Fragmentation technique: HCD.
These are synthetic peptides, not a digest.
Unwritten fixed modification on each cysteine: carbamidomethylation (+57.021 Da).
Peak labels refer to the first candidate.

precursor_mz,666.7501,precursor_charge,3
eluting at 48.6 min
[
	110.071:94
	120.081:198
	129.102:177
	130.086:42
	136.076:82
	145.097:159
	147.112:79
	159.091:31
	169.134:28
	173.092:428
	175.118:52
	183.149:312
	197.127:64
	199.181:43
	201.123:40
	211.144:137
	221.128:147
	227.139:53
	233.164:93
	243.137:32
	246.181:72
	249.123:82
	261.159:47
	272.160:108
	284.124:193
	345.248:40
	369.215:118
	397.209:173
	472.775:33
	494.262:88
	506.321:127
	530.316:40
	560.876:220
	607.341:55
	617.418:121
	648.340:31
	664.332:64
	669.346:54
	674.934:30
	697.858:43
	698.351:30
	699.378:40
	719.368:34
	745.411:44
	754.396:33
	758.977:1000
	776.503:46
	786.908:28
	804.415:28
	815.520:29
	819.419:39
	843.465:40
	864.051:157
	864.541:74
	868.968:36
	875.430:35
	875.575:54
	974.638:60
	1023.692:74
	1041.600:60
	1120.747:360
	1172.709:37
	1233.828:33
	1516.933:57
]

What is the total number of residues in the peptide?
19 amino acid residues.

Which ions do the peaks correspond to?
147.11 is y1, 246.18 is y2, 345.25 is y3, 1023.69 is y9, 1120.75 is y10, 560.88 is y10^2, 1233.83 is y11, 617.42 is y11^2, 674.93 is y12^2, 1516.93 is y14, 758.98 is y14^2, 815.52 is y15^2, 864.05 is y16^2, 173.09 is b2, 272.16 is b3, 369.22 is b4, 129.10 is y1-18, 130.09 is y1-17, 145.10 is a2, 169.13 is int(VP-28), 183.15 is int(PI-28), 197.13 is int(VP), 211.14 is int(PI), 284.12 is int(PAD), 397.21 is int(IPAD), 494.26 is int(PIPAD), 607.34 is int(PIPADL)

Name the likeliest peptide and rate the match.
TAVPIPADLPPQKLVIVVK, 99%

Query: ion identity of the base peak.
The peak at m/z 758.977 belongs to y14^2, i.e. the last 14 residues (PADLPPQKLVIVVK), charge 2+.